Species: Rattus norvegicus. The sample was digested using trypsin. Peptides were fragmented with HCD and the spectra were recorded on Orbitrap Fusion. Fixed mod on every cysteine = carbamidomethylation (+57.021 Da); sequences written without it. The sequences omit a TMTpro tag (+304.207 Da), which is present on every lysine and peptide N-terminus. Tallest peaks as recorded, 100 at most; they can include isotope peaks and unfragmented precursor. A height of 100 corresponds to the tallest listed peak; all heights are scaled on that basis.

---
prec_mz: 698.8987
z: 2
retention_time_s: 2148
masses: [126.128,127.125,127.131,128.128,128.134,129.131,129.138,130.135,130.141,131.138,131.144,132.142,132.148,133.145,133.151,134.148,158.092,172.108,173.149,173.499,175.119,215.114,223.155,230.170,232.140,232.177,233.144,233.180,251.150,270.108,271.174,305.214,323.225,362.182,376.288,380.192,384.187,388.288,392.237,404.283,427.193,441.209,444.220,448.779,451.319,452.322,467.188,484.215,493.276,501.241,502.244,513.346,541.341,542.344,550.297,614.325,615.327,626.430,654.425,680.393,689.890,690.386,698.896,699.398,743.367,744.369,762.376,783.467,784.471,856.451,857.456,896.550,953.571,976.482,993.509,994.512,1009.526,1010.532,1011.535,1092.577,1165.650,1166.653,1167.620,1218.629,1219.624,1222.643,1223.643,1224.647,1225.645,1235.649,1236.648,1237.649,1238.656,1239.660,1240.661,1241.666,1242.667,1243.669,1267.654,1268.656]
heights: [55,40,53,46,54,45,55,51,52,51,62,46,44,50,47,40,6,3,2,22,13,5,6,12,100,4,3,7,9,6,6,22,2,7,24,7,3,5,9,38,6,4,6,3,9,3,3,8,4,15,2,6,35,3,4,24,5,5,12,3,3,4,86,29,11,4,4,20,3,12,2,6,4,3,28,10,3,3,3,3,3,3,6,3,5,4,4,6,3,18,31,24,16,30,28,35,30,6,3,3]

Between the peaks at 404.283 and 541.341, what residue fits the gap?
They sit 137.058 apart, and that matches histidine (H) (residue mass 137.059).

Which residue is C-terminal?
Arginine, R.

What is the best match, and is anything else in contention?
VHIEIGPDGR
Estimated probability: 0.99

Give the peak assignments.
y2 232.140
precursor²⁺ 698.896
reporter 131.144
reporter 126.128
reporter 129.138
reporter 128.134
reporter 127.131
reporter 130.141
reporter 130.135
reporter 131.138
reporter 133.145
reporter 133.151
reporter 128.128
reporter 132.142
reporter 129.131
reporter 132.148
reporter 134.148
reporter 127.125
b1 404.283
b2 541.341
precursor²⁺+i 699.398
y9 993.509
y6 614.325
a1 376.288
intact tag 305.214
b4 783.467
y5 501.241
y1 175.119
b3 654.425
y8 856.451
y7 743.367
y9+i 994.512
internal HI 251.150
y5-NH3 484.215
internal HIE-H2O 362.182
internal HIE 380.192
a2 513.346
internal HI-CO 223.155
y1-NH3 158.092
b5 896.550
y4 444.220
y4-NH3 427.193
internal GPD 270.108
y2-NH3 215.114
y6+i 615.327
a3 626.430
internal HIEI 493.276
precursor-NH3²⁺ 690.386
b6 953.571
y7+i 744.369
b8 1165.650
b8+i 1166.653
y9-NH3 976.482
b4+i 784.471
precursor-H2O²⁺ 689.890
b2+i 542.344
b5²⁺ 448.779
y2+i 233.144
y8+i 857.456
y5+i 502.244

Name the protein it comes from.
Heterogeneous nuclear ribonucleoprotein H2 (Hnrnph2, Q6AY09), residues 317 to 326 (not unique: other genes encoding it, 2).

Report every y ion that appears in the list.
y1, y2, y4, y5, y6, y7, y8 and y9.